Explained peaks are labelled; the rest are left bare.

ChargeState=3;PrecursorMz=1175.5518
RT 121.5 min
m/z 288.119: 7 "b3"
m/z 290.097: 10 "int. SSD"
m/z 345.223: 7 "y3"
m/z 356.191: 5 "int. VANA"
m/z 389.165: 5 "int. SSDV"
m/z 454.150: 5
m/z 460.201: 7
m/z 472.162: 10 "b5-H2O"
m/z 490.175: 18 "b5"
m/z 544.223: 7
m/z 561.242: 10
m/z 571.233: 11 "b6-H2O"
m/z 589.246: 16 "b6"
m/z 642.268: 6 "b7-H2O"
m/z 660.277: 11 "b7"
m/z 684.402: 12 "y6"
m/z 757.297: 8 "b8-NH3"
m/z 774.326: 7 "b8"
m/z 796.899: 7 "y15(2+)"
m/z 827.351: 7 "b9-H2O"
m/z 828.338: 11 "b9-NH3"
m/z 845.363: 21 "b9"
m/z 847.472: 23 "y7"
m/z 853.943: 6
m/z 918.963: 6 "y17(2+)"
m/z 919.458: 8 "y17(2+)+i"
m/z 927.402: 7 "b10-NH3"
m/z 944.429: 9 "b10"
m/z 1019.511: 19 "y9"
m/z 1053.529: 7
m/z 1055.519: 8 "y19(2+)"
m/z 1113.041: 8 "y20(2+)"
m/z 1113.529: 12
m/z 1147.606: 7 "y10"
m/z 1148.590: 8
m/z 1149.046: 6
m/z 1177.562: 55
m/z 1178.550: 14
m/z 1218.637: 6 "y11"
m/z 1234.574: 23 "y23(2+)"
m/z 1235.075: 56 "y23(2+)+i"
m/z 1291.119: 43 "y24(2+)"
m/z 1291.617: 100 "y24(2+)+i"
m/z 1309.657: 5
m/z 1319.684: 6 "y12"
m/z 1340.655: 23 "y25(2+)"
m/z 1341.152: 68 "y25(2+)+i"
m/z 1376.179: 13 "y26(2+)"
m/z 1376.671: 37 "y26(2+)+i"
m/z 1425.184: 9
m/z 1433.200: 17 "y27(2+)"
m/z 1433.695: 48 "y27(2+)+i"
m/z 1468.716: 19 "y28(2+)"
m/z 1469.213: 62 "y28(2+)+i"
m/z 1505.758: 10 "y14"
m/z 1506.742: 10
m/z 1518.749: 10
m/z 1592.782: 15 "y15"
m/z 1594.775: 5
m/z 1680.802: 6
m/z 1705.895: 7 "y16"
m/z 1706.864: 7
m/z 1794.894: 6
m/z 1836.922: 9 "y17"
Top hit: AESSDVANAVLDGADC[+57.0215]IMLSGETAKGDYPLEAVR [firm]
PTMs: carbamidomethylation on C16
Error: -3.1 ppm
Measured neutral mass: 3523.634 Da
Residues whose order the peaks leave open: A1-S3, S4-D5, D12-A14, C16-I17, G21-E22, G26-D27, P29-E31, A32-R34

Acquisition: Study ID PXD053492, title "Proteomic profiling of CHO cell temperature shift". The sample originates from Cricetulus griseus. Conditions of this sample: strain: CHO-K1 (monoclonal antibody producing); material: cells; medium: SFM-II; treatment: 37 °C (no shift). Cleavage enzyme: trypsin. MS2 spectra: HCD, acquired on Orbitrap Eclipse.